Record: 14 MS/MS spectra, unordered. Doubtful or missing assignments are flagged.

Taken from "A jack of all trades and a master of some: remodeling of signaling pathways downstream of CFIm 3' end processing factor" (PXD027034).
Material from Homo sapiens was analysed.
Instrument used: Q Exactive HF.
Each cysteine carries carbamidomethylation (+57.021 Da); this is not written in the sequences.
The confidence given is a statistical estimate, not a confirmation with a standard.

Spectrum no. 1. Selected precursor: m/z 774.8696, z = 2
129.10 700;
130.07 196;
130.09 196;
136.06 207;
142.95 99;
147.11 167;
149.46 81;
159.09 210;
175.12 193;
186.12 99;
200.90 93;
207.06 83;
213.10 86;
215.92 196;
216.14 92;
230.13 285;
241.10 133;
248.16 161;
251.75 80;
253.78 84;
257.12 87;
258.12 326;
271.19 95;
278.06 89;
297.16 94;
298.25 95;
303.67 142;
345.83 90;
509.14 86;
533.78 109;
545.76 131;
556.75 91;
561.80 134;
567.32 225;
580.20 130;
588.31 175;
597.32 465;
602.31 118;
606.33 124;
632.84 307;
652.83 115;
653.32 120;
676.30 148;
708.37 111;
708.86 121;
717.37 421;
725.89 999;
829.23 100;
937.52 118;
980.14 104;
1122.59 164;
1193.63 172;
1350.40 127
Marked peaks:
147.11  y1 +K
248.16  y2 +T
258.12  b2 +WA
129.10  y1-H2O
130.09  y1-NH3
567.32  y5-H3PO4
937.52  y8-H3PO4
1122.59  y10-H3PO4
561.80  y10-H3PO4²⁺
1193.63  y11-H3PO4
597.32  y11-H3PO4²⁺
632.84  y12-H3PO4²⁺
545.76  b10-H3PO4²⁺
602.31  b11-H3PO4²⁺
652.83  b12-H3PO4²⁺
230.13  a2
725.89  prec-H3PO4²⁺
257.12  int AGQ
159.09  Imm-W
653.32  b12-H3PO4²⁺ 13C
Best match: WAAGQNKQHS[Phospho]ITK, probability 99%
PTMs: phosphorylation on S10
Formula: C64H102N21O22P
Calculated mass: 1547.7246 Da
Intensity explained: 55%

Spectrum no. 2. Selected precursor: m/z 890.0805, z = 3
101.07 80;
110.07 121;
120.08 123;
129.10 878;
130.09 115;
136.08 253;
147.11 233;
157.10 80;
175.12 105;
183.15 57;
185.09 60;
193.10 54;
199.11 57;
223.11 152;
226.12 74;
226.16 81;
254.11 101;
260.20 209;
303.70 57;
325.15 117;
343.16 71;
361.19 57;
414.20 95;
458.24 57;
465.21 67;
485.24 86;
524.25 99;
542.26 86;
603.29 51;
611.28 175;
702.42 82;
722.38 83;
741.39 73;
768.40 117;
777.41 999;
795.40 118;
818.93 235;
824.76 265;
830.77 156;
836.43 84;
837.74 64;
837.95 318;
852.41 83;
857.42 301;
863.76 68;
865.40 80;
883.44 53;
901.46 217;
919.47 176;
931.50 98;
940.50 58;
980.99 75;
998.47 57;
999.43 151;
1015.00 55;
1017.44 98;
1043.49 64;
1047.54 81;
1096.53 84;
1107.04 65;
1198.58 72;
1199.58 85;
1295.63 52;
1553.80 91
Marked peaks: nothing assigned
Best match: no reliable match

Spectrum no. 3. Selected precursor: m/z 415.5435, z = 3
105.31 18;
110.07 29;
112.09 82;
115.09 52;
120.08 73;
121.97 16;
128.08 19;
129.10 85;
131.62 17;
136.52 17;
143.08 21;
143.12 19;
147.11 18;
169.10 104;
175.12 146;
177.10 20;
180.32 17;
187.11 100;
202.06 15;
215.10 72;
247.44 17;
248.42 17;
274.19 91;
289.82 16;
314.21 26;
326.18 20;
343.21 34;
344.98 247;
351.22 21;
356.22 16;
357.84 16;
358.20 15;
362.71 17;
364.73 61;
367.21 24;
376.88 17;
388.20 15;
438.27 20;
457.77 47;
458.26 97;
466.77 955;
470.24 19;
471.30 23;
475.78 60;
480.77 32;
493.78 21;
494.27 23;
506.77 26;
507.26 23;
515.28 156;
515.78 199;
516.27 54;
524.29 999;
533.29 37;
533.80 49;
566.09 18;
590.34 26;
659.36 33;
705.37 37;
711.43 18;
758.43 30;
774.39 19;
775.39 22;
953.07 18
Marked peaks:
175.12  y1 +R
274.19  y2 +V
515.78  y8²⁺
215.10  b2 +VD
343.21  y3-H3PO4
471.30  y4-H3PO4
314.21  y5-H3PO4²⁺
364.73  y6-H3PO4²⁺
438.27  y7-H3PO4²⁺
466.77  y8-H3PO4²⁺
506.77  y8-H2O²⁺
507.26  y8-NH3²⁺
524.29  y9-H3PO4²⁺
187.11  a2
112.09  Imm-R-NH3
120.08  Imm-F
516.27  y8²⁺ 13C
Best match: VDGFTRKS[Phospho]VR, probability 98%
PTMs: phosphorylation on S8
Formula: C50H86N17O18P
Calculated mass: 1243.6074 Da
Intensity explained: 64%

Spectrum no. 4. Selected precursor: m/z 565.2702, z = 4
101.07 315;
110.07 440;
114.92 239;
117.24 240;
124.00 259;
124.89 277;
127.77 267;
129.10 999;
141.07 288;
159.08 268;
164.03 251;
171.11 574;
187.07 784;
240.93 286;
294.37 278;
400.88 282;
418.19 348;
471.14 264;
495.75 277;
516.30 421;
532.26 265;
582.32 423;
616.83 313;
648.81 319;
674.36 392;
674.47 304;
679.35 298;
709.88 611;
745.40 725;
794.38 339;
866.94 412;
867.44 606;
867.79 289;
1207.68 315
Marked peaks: nothing assigned
Best match: none found

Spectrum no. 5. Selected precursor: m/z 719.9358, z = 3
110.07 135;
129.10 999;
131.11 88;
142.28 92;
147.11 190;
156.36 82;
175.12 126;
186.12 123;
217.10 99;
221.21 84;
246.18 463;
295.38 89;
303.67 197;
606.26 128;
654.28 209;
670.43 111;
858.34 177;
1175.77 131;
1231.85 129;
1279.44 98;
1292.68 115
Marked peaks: nothing assigned
Best match: unknown

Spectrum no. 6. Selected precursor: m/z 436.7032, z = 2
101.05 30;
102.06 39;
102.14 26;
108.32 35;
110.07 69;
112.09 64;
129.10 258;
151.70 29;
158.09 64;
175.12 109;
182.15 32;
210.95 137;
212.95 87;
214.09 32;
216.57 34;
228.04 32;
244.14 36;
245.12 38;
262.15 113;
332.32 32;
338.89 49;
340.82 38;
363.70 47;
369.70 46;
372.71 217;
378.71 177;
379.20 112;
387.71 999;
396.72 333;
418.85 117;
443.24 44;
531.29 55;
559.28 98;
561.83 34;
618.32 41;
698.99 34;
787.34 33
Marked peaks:
175.12  y1 +R
262.15  y2 +S
244.14  b2 +RS
158.09  y1-NH3
245.12  y2-NH3
531.29  y5-H3PO4
618.32  y6-H3PO4
387.71  prec-H3PO4²⁺
112.09  Imm-R-NH3
Best match: RSSLS[Phospho]SR, probability 60%; alternatively RSS[Phospho]LSSR, probability 35%

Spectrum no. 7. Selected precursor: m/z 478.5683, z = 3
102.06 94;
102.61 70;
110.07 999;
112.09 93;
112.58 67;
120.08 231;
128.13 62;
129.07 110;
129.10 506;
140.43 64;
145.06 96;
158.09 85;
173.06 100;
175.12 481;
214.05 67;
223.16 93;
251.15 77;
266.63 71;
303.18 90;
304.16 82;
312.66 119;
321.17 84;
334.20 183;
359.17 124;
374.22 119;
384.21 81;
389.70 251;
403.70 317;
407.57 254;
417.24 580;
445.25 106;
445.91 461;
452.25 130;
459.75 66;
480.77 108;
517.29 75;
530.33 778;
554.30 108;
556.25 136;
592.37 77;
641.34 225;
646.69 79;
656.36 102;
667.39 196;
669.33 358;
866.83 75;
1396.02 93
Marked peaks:
175.12  y1 +R
304.16  y2 +E
417.24  y3 +L
530.33  y4 +I
667.39  y5 +H
334.20  y5²⁺
359.17  b3 +DSR
158.09  y1-NH3
556.25  b5-H3PO4
669.33  b6-H3PO4
403.70  b7-H3PO4²⁺
445.91  prec-H3PO4³⁺
223.16  int IH-CO
251.15  int IH
102.06  Imm-E
110.07  Imm-H
112.09  Imm-R-NH3
Best match: DSRQS[Phospho]IHILER, probability 95%; alternatively DS[Phospho]RQSIHILER, probability 5%
PTMs: phosphorylation on S5
Formula: C56H97N20O22P
Calculated mass: 1432.6824 Da
Intensity explained: 58%

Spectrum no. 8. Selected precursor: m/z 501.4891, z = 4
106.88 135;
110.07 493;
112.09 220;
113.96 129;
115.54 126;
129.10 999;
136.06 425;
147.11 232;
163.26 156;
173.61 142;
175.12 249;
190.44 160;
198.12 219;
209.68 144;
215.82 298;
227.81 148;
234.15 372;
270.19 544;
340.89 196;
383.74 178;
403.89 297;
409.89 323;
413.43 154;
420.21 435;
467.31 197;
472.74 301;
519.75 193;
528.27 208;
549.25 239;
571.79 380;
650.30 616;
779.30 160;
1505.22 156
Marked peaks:
147.11  y1 +K
234.15  y2 +S
420.21  y4 +DA
549.25  y5 +E
650.30  y6 +T
270.19  b2 +RL
129.10  y1-H2O
467.31  b4-H3PO4
571.79  b10-H3PO4²⁺
112.09  Imm-R-NH3
Best match: RLS[Phospho]KSEDKESLTEDASK, probability 65%; alternatively RLSKS[Phospho]EDKESLTEDASK, probability 25%; alternatively RLSKSEDKES[Phospho]LTEDASK, probability 10%

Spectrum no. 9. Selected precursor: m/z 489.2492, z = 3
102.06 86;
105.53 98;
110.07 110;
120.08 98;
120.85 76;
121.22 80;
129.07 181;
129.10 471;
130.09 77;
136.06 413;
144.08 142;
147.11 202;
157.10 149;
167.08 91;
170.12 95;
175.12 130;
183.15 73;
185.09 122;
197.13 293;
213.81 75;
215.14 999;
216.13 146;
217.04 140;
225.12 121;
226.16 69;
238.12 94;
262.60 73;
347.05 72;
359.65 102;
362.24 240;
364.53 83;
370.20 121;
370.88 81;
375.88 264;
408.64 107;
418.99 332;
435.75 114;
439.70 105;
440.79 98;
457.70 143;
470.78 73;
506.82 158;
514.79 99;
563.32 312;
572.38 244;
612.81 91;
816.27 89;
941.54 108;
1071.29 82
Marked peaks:
147.11  y1 +K
362.24  y3 +SK
572.38  y5 +PI
370.20  y6²⁺ +S[Phospho]
129.10  y1-H2O
130.09  y1-NH3
435.75  y8-H3PO4²⁺
941.54  y9-H3PO4
514.79  y10-H3PO4²⁺
563.32  y11-H3PO4²⁺
225.12  b2-H2O
102.06  a1
215.14  a2
Best match: EIPSATQS[Phospho]PISKK, probability 80%; alternatively EIPSAT[Phospho]QSPISKK, probability 20%

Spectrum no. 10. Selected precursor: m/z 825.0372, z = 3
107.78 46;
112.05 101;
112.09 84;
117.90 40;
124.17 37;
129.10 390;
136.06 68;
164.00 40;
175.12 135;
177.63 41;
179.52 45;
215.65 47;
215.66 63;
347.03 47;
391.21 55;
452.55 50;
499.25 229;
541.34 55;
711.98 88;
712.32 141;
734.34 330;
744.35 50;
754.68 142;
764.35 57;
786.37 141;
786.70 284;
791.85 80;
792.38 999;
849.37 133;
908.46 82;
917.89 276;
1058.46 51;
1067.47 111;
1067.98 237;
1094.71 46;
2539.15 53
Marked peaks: nothing assigned
Best match: none found

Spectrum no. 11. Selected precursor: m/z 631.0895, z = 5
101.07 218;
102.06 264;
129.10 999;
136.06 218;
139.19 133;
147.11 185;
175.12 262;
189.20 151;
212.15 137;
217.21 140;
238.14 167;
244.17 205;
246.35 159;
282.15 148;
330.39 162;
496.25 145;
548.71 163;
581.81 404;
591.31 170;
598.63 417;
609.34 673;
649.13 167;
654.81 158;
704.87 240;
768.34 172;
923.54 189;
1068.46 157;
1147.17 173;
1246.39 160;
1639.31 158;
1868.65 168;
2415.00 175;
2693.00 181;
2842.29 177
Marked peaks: nothing assigned
Best match: no confident match

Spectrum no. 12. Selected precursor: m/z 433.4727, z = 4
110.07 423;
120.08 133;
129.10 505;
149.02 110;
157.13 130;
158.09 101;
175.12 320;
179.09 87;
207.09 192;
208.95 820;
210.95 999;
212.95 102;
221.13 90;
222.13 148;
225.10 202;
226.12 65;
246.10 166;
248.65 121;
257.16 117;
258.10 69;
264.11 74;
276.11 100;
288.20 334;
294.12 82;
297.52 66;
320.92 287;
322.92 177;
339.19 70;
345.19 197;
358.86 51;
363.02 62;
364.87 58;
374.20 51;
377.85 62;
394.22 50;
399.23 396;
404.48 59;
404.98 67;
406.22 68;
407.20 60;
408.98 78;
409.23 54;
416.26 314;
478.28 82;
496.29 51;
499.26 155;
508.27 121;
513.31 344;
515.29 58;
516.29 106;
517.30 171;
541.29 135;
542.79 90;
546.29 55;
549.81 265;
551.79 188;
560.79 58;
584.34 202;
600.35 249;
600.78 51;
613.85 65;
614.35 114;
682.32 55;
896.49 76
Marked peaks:
175.12  y1 +R
288.20  y2 +I
416.26  y3 +Q
513.31  y4 +P
257.16  y4²⁺
600.35  y5 +S
549.81  y9²⁺
613.85  y10²⁺ +K
225.10  b2 +HS
377.85  b9³⁺
158.09  y1-NH3
399.23  y3-NH3
496.29  y4-NH3
248.65  y4-NH3²⁺
406.22  y7-NH3²⁺
541.29  y9-NH3²⁺
207.09  b2-H2O
294.12  b3-H3PO4
407.20  b4-H3PO4
560.79  b10-H3PO4²⁺
600.78  b10-H2O²⁺
408.98  prec-H3PO4⁴⁺
226.12  int PQ
499.26  int NRLD
110.07  Imm-H
409.23  prec-H3PO4⁴⁺ 13C
Best match: HSS[Phospho]LKNRLDSPQIR, probability 70%; alternatively HS[Phospho]SLKNRLDSPQIR, probability 25%

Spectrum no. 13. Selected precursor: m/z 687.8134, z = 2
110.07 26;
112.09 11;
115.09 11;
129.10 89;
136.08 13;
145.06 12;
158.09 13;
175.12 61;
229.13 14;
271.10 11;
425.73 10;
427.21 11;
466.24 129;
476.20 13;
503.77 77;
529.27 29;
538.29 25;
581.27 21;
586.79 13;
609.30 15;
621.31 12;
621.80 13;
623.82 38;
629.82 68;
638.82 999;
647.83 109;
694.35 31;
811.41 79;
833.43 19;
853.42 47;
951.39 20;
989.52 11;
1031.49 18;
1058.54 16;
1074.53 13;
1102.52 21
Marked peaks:
175.12  y1 +R
466.24  y4 +GYA
581.27  y5 +D
694.35  y6 +L
425.73  y7²⁺ +R
503.77  y9²⁺ +GV
158.09  y1-NH3
229.13  y2-NH3
833.43  y7-NH3
989.52  y9-NH3
538.29  y10-H3PO4²⁺
271.10  b3-H3PO4
811.41  b8-H3PO4
1031.49  b10-H3PO4
1102.52  b11-H3PO4
638.82  prec-H3PO4²⁺
112.09  Imm-R-NH3
136.08  Imm-Y
Best match: SNS[Phospho]GVRLDGYAR, probability 90%; alternatively S[Phospho]NSGVRLDGYAR, probability 5%
PTMs: phosphorylation on S3
Formula: C53H88N19O22P
Calculated mass: 1373.6089 Da
Intensity explained: 74%

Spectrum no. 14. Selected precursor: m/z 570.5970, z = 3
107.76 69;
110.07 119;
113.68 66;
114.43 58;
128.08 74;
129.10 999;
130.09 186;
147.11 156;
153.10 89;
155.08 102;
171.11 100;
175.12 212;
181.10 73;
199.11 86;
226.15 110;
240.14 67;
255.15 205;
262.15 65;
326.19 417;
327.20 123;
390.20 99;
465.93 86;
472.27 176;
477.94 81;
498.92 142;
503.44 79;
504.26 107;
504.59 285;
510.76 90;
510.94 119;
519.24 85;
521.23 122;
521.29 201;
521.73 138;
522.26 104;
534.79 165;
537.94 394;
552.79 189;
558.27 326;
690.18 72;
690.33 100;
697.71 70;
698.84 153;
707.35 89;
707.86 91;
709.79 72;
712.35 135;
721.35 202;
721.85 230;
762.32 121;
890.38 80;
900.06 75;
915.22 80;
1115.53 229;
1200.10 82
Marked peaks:
147.11  y1 +K
390.20  y4 +GGE
519.24  y5 +E
762.32  y7 +EN
890.38  y8 +Q
1115.53  y10 +PK
558.27  y10²⁺
199.11  b2 +TP
129.10  y1-H2O
130.09  y1-NH3
707.35  y13-H3PO4²⁺
181.10  b2-H2O
171.11  a2
537.94  prec-H3PO4³⁺
327.20  int TKP
707.86  y13-H3PO4²⁺ 13C
Best match: TPS[Phospho]TKPKQENEGGEK, probability 50%; alternatively T[Phospho]PSTKPKQENEGGEK, probability 25%; alternatively TPST[Phospho]KPKQENEGGEK, probability 25%